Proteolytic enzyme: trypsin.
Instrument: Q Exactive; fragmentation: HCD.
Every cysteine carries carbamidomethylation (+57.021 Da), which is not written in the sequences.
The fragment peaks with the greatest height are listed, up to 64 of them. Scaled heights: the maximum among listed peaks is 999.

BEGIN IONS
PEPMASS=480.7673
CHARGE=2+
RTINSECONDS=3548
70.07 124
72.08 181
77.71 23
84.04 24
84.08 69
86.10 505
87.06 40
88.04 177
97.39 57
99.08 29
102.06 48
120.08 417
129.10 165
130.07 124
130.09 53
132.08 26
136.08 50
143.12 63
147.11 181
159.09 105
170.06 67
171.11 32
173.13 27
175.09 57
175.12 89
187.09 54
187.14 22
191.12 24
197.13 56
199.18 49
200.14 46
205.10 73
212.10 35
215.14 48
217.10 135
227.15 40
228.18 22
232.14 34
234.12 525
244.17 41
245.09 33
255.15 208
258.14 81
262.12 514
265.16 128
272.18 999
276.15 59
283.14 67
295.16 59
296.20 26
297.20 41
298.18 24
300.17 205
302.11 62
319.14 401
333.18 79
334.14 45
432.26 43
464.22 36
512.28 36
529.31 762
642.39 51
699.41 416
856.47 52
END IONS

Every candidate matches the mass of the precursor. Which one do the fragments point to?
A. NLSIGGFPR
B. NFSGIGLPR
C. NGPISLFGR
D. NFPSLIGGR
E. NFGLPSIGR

(E)

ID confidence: confident
Fragment assignments:
mz,ion
529.31,y5
234.12,a2
262.12,b2
86.10,Imm-L/I
120.08,Imm-F
699.41,y7
319.14,b3
265.16,y5++
70.07,Imm-P
175.12,y1
258.14,int(SIG)
205.10,int(FG)
143.12,int(GL-CO)
302.11,b3-NH3
642.39,y6
432.26,y4
87.06,a1
512.28,y5-NH3
232.14,y2
245.09,b2-NH3
171.11,int(GL)
298.18,int(LPS)